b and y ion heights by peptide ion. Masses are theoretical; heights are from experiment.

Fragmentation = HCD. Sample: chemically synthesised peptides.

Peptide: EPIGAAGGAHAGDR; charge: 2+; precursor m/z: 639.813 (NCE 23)
175.119  20 y1
227.103  10 b2
290.146  2 y2
340.187  11 b3
347.167  19 y3
370.675  5 y8^2+
397.208  7 b4
406.194  15 y9^2+
418.204  23 y4
441.712  12 y10^2+
468.245  19 b5
470.223  58 y11^2+
526.765  53 y12^2+
539.282  24 b6
555.263  24 y5
575.292  53 y13^2+
596.304  7 b7
626.300  11 y6
653.325  3 b8
683.322  25 y7
724.362  8 b9
740.343  100 y8
811.381  75 y9
861.421  5 b10
882.418  16 y10
932.458  3 b11
939.439  53 y11
1052.523  12 y12
1104.507  5 b13

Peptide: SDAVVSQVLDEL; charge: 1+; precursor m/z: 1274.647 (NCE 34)
203.066  8 b2
261.145  2 y2
274.103  78 b3
373.172  100 b4
376.171  2 y3
472.240  40 b5
489.255  3 y4
559.272  10 b6
687.331  17 b7
786.399  12 b8

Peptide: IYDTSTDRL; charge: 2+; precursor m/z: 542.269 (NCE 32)
277.155  9 b2
288.203  9 y2
392.182  4 b3
403.230  1 y3
476.722  2 b8^2+
493.229  1 b4
504.278  5 y4
591.310  14 y5
692.357  41 y6
807.384  100 y7
952.437  4 b8
970.448  42 y8

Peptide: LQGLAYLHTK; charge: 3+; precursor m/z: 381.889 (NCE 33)
147.113  22 y1
193.113  7 y3^2+
242.150  41 b2
248.160  52 y2
249.655  2 y4^2+
299.171  25 b3
331.187  11 y5^2+
366.706  13 y6^2+
385.219  100 y3
412.255  1 b4
451.758  1 y8^2+
483.293  1 b5
498.303  65 y4
661.367  56 y5
732.404  71 y6
845.488  2 y7
902.509  4 y8

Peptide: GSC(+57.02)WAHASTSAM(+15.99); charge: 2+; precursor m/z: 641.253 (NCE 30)
145.061  3 b2
166.053  100 y1
237.090  39 y2
305.091  4 b3
324.122  10 y3
425.170  4 y4
699.267  11 b6
770.304  17 b7
791.335  5 y8
857.336  9 b8
958.384  8 b9
1045.416  12 b10
1116.453  16 b11

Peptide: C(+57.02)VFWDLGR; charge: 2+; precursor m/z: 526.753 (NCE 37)
175.119  17 y1
260.106  31 b2
345.224  68 y3
407.175  6 b3
460.251  30 y4
646.331  40 y5
793.399  100 y6
892.468  8 y7

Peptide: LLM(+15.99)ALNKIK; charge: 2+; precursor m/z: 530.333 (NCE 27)
147.113  30 y1
227.175  50 b2
374.211  20 b3
417.249  100 y7^2+
445.248  10 b4
473.791  90 y8^2+
502.335  20 y4
615.419  20 y5
686.456  50 y6
833.491  80 y7
913.554  20 b8

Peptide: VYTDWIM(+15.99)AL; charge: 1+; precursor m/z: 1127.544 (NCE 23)
350.174  21 y3
463.258  33 y4
479.214  7 b4
649.338  16 y5
665.293  53 b5
764.365  7 y6
778.377  100 b6
865.412  19 y7
925.412  62 b7
996.450  89 b8

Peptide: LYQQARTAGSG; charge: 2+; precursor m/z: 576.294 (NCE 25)
163.071  14 y2
220.093  19 y3
277.155  52 b2
291.130  3 y4
392.178  9 y5
405.213  26 b3
431.233  4 b7^2+
438.220  69 y9^2+
466.751  9 b8^2+
495.262  16 b9^2+
519.752  33 y10^2+
533.272  11 b4
538.778  23 b10^2+
548.279  27 y6
604.309  7 b5
619.316  46 y7
747.374  73 y8
760.410  11 b6
861.458  7 b7
875.433  100 y9
932.495  20 b8
989.516  12 b9
1038.496  14 y10

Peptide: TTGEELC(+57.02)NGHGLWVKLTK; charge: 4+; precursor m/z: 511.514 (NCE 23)
147.113  3 y1
203.103  42 b2
389.167  1 b4
471.587  4 y12^3+
472.800  2 y8^2+
489.340  2 y4
509.282  8 y13^3+
541.329  3 y9^2+
552.296  9 y14^3+
569.840  4 y10^2+
588.408  2 y5
595.310  5 y15^3+
614.317  100 y16^3+
626.862  11 y11^2+
648.000  21 y17^3+
706.877  29 y12^2+
763.419  22 y13^2+
827.940  32 y14^2+
892.462  3 y15^2+

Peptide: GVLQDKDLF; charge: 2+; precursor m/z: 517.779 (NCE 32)
157.097  35 b2
166.086  100 y1
270.181  16 b3
279.170  7 y2
383.193  3 y6^2+
439.735  14 y7^2+
522.292  16 y4
637.319  63 y5
641.362  3 b6
756.389  52 b7
765.378  38 y6
869.473  24 b8
878.462  39 y7